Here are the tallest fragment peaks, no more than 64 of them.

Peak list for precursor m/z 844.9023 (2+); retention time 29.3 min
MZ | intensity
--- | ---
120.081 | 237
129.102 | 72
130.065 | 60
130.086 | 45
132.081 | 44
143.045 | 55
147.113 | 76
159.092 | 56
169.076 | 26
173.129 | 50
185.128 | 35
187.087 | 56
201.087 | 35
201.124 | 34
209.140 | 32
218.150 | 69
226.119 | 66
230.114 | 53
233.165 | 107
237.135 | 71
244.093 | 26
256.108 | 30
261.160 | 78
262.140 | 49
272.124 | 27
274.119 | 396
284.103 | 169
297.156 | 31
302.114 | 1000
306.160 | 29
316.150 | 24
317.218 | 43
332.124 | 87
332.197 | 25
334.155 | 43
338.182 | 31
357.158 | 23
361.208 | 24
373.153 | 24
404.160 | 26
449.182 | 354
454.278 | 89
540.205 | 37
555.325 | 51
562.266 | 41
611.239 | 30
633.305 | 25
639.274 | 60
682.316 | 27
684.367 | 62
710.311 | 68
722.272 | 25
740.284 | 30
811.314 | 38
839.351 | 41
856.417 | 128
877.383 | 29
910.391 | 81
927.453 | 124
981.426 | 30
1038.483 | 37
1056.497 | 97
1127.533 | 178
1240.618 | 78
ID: DWFLAEAGDETHVAK
How sure: near certain, 99%
Mods: none
Formula: C76H109N19O25
Monoisotopic mass: 1687.7842 Da
Error: +3.5 ppm
Matched intensity: 77%
Cleavages seen: 12 of 14
Order taken from the database: D1-W2, G8-D9
Ions assigned: immonium F at 120.081; y1-H2O at 129.102; y1-NH3 at 130.086; y1 at 147.113; immonium W at 159.092; internal-LA at 185.128; internal-AE at 201.087; y2-NH3 at 201.124; internal-HV-CO at 209.140; y2 at 218.150; internal-FL-CO at 233.165; internal-HV at 237.135; internal-AGD at 244.093; internal-FL at 261.160; internal-AEA at 272.124; a2 at 274.119; b2-H2O at 284.103; b2 at 302.114; internal-WF-CO at 306.160; y3 at 317.218; internal-FLA at 332.197; internal-WF at 334.155; internal-THV at 338.182; b3 at 449.182; y4 at 454.278; y5 at 555.325; b4 at 562.266; b5 at 633.305; y6 at 684.367; y8 at 856.417; y9 at 927.453; y10-H2O at 1038.483; y10 at 1056.497; y11 at 1127.533; y12 at 1240.618

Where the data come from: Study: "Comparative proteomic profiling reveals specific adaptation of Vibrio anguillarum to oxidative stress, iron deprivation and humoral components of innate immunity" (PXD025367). Sample origin: Vibrio anguillarum. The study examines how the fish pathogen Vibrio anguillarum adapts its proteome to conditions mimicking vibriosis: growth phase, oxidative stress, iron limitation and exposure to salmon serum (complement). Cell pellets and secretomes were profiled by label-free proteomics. Digestion was done with trypsin. Spectra were acquired by HCD fragmentation; the instrument was Q Exactive.